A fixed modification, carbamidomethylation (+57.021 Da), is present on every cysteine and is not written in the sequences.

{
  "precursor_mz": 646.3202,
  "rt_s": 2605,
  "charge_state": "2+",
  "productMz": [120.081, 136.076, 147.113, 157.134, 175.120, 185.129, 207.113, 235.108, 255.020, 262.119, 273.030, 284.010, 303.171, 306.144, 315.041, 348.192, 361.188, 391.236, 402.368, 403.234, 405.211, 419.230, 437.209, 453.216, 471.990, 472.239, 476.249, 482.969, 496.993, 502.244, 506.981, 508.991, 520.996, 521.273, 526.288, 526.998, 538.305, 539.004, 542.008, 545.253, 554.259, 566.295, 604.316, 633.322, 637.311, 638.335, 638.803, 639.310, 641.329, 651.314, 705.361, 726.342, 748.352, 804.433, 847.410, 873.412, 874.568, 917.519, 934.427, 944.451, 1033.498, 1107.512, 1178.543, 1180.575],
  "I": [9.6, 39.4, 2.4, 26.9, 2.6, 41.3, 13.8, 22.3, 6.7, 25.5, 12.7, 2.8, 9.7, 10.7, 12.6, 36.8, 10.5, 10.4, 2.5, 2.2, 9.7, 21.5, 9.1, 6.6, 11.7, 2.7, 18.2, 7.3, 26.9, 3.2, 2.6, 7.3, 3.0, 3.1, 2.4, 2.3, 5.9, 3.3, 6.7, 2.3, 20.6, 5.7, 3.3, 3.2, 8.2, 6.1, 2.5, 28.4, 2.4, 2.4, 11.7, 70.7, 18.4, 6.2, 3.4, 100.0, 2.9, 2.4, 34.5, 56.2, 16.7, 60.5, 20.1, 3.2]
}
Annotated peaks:
| m/z | ion |
|---|---|
| 175.120 | y1+ |
| 405.211 | y3+ |
| 476.249 | y4+ |
| 639.310 | y5+ |
| 726.342 | y6+ |
| 873.412 | y7+ |
| 437.209 | y7++ |
| 944.451 | y8+ |
| 1107.512 | y9+ |
| 554.259 | y9++ |
| 1178.543 | y10+ |
| 185.129 | b2+ |
| 348.192 | b3+ |
| 419.230 | b4+ |
| 566.295 | b5+ |
| 545.253 | y9-H2O++ |
| 157.134 | a2+ |
| 391.236 | a4+ |
| 538.305 | a5+ |
| 637.311 | precursor-H2O++ |
| 207.113 | int AY-CO |
| 235.108 | int AY |
| 306.144 | int AYA |
| 453.216 | int AYAF |
| 120.081 | immonium F |
| 136.076 | immonium Y |
Peptide candidates:
* IAYAFSYATER - 99%
Calculated monoisotopic mass: 1290.6245 Da | Error: +1.1 ppm | Intensity explained: 69% | Bonds covered: 9 of 10 | Species: Homo sapiens

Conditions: Sample species: Homo sapiens. Fragment ions were generated by HCD.